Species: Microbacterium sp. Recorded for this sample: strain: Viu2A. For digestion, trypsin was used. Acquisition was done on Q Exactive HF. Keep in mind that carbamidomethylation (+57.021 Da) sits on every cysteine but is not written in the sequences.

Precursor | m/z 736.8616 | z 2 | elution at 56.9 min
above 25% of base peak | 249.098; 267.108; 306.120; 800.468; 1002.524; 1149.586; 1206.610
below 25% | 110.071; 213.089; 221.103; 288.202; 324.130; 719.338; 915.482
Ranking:
  EHGFSDAQIAEIR (prob. 25%)
  EHGFSDAQLAELR (prob. 25%)
  EHGFSDAQIAELR (prob. 25%)
  EHGFSDAQLAEIR (prob. 25%)
Leucine and isoleucine cannot be told apart here.
Observed mass: 1471.709 Da
Assigned peaks for the leading candidate: immonium H (110.071), b2-H2O (249.098), b2 (267.108), y2 (288.202), b3-H2O (306.120), b3 (324.130), y7 (800.468), y8 (915.482), y9 (1002.524), y10 (1149.586), y11 (1206.610)